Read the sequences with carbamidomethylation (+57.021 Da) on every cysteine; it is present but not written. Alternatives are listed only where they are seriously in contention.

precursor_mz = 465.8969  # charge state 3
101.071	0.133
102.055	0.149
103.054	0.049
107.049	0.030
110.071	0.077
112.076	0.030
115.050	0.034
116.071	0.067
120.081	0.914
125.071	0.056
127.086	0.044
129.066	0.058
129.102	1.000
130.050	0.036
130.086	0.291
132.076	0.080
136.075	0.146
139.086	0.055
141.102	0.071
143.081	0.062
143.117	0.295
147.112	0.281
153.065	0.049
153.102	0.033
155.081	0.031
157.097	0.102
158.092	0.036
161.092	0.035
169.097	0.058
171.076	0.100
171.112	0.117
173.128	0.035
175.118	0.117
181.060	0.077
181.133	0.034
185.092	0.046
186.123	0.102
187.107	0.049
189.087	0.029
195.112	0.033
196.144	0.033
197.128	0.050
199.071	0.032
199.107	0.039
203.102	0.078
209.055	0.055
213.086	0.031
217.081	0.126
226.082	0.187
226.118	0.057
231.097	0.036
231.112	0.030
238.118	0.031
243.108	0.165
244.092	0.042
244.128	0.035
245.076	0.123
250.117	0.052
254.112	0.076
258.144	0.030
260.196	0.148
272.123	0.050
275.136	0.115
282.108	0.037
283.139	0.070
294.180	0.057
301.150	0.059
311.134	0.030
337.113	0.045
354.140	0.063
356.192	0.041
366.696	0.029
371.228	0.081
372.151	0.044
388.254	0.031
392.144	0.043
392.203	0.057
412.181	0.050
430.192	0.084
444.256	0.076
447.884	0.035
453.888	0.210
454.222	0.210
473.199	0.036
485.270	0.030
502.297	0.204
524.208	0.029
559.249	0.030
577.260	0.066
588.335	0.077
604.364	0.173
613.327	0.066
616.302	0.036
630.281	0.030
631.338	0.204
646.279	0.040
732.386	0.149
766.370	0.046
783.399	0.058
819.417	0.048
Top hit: GKDEFSTENQIK (confidence 99%)
PTMs: none | Molecular formula: C59H94N16O23 | Calculated mass: 1394.6678 Da | Explained intensity: 49% | Backbone bonds with an ion: 10 of 11 | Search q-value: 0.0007 | Stretches of unproven order: G1-K2
Peak labels: 147.112 = y_1, 260.196 = y_2, 388.254 = y_3, 502.297 = y_4, 631.338 = y_5, 732.386 = y_6, 366.696 = y_6++, 819.417 = y_7, 186.123 = b_2, 301.150 = b_3, 430.192 = b_4, 577.260 = b_5, 129.102 = y_1-H2O, 130.086 = y_1-NH3, 371.228 = y_3-NH3, 485.270 = y_4-NH3, 613.327 = y_5-H2O, 169.097 = b_2-NH3, 283.139 = b_3-H2O, 412.181 = b_4-H2O, 559.249 = b_5-H2O, 646.279 = b_6-H2O, 354.140 = int. ENQ-H2O, 356.192 = int. NQI, 372.151 = int. ENQ, 392.144 = int. DEF, 473.199 = int. TENQ, 101.071 = Q immonium, 102.055 = E immonium, 120.081 = F immonium

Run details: Origin (species): Brugia malayi. Conditions of this sample: material: microfilariae; time: microfilariae; treatment: PNGase F deglycosylation in 18O water; extract: total tryptic peptides (no enrichment). Peptides were generated by digestion with trypsin. How were the spectra acquired? On Q Exactive, using HCD.